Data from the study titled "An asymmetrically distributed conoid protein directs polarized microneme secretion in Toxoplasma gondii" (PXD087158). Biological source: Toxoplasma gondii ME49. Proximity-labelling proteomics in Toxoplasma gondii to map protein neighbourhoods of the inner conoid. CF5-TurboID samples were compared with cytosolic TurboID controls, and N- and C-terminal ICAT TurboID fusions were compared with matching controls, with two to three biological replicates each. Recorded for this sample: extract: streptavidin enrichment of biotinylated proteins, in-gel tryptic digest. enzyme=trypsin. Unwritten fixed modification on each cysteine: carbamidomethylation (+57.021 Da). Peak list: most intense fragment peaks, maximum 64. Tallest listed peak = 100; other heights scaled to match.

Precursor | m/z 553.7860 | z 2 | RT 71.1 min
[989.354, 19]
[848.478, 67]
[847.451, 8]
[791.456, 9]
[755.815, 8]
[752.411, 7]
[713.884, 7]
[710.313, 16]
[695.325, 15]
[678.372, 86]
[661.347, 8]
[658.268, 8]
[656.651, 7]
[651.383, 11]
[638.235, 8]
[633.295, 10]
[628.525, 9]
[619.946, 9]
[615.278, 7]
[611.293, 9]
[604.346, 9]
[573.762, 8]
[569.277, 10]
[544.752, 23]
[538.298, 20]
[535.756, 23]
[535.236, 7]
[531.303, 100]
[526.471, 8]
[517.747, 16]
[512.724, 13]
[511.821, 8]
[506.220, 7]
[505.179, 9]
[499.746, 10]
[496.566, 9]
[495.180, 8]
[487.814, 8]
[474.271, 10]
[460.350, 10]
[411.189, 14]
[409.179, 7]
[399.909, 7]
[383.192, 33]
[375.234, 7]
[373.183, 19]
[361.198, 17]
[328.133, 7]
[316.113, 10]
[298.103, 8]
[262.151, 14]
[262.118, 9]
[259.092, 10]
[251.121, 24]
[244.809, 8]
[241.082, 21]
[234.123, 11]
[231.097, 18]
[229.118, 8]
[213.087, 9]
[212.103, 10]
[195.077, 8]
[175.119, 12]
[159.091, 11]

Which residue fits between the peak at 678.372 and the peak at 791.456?
Difference 113.084, in line with leucine or isoleucine (L/I) (residue mass 113.084).

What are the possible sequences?
EEGLFGLWR
Estimated probability: 0.99

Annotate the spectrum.
159.091 Imm-W, 175.119 y1, 231.097 a2, 241.082 b2-H2O, 259.092 b2, 298.103 b3-H2O, 316.113 b3, 361.198 y2, 411.189 b4-H2O, 531.303 y4, 615.278 b6-H2O, 661.347 y5-NH3, 678.372 y5, 791.456 y6, 848.478 y7